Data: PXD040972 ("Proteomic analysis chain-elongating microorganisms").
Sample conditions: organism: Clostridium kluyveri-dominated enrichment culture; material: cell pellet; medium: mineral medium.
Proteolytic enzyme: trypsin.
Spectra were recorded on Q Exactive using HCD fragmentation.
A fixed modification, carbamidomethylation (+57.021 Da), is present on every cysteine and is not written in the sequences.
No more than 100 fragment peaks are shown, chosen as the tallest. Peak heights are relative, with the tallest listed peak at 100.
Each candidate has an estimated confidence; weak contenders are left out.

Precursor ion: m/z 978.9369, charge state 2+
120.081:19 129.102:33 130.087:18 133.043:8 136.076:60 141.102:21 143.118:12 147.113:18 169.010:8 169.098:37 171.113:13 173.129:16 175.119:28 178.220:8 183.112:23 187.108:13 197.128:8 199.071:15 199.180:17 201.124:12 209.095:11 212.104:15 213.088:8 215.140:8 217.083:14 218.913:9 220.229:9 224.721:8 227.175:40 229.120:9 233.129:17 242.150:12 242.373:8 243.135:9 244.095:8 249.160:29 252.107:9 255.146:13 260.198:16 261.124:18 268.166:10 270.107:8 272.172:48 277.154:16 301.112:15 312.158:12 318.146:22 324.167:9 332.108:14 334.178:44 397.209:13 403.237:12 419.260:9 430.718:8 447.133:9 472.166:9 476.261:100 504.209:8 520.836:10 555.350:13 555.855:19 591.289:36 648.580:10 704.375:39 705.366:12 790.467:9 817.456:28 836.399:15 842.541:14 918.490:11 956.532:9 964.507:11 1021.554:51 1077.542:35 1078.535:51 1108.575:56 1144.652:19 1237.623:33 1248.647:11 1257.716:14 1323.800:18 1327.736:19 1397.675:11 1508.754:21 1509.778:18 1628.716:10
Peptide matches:
1) LSEDDCESGFLLDGFPR	confident, 99%
PTMs: only the fixed ones
Molecular formula: C84H125N21O31S
Calculated monoisotopic mass: 1955.8571 Da
Error: +1.1 ppm
Explained intensity: 34%
Bonds covered: 11 of 16
Peak identities:
- 476.261: y4
- 1108.575: y10
- 1021.554: y9
- 272.172: y2
- 704.375: y6
- 591.289: y5
- 1237.623: y11
- 817.456: y7
- 175.119: y1
- 183.112: b2-H2O
- 120.081: immonium F
- 173.129: a2
- 332.108: internal SED
- 255.146: y2-NH3
- 201.124: b2
- 312.158: b3-H2O
- 1397.675: y12
- 447.133: internal SEDD
- 133.043: immonium C(cam)